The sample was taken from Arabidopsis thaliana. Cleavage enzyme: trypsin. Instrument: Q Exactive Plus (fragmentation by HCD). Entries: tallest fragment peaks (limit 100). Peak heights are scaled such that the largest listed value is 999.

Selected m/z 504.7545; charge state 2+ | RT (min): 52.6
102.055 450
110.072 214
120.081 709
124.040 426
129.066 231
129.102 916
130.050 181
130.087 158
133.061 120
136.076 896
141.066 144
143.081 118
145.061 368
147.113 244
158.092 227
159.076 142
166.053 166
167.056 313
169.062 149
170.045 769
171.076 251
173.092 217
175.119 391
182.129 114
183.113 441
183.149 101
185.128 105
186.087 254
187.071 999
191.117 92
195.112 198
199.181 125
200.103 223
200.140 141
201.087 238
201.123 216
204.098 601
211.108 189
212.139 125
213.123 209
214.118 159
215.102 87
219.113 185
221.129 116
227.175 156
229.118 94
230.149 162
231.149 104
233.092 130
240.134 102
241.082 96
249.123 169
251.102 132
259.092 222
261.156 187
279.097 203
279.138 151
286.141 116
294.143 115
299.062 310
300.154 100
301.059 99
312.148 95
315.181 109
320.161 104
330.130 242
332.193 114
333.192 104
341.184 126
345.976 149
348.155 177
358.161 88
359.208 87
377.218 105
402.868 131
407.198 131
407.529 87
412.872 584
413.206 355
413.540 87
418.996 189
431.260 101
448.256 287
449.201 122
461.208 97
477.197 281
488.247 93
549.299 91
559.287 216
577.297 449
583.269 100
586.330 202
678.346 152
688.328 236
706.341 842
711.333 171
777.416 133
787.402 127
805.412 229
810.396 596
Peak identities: 204.098 y2, 230.149 b2, 377.218 b3, 448.256 b4, 577.297 b5, 706.341 b6, 805.412 b7, 186.087 y2-H2O, 187.071 y2-NH3, 286.141 y3-NH3, 212.139 b2-H2O, 213.123 b2-NH3, 359.208 b3-H2O, 559.287 b5-H2O, 688.328 b6-H2O, 787.402 b7-H2O, 549.299 a5, 678.346 a6, 777.416 a7, 320.161 int TFA, 330.130 int AEE, 348.155 int FAE, 358.161 int EEV, 449.201 int TFAE, 477.197 int FAEE, 102.055 immonium E, 120.081 immonium F
Best match: KTFAEEVNA
P(correct): 99%
Other candidates: none in contention
Backbone bonds with an ion: 6 of 8
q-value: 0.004
Observed mass: 1007.494 Da
Peptide ends: one end was not made by the enzyme